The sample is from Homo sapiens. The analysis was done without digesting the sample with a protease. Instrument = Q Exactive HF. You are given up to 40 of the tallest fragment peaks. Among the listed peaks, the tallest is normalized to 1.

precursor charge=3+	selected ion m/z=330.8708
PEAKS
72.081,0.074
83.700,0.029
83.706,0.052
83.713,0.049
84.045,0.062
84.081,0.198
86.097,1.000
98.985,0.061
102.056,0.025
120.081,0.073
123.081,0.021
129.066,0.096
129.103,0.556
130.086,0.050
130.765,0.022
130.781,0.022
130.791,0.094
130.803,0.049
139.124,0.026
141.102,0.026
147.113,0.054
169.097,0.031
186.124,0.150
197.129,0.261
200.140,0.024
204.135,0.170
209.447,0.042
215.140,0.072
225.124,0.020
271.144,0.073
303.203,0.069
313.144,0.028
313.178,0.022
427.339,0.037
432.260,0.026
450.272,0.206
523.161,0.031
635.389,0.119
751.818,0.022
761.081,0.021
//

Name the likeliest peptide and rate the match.
EILGKFVGK (99%)

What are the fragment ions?
72.081 (imm(V)) | 84.045 (imm(E-H2O)) | 84.081 (imm(K-NH3)) | 86.097 (imm(L/I)) | 102.056 (a1) | 120.081 (imm(F)) | 129.103 (y1-H2O) | 130.086 (y1-NH3) | 147.113 (y1) | 186.124 (y2-H2O) | 204.135 (y2) | 215.140 (a2) | 225.124 (b2-H2O) | 303.203 (y3) | 432.260 (y4-H2O) | 450.272 (y4) | 635.389 (y6)

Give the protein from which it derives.
Small subunit processome component 20 homolog (UTP20, O75691), residues 1966 to 1974.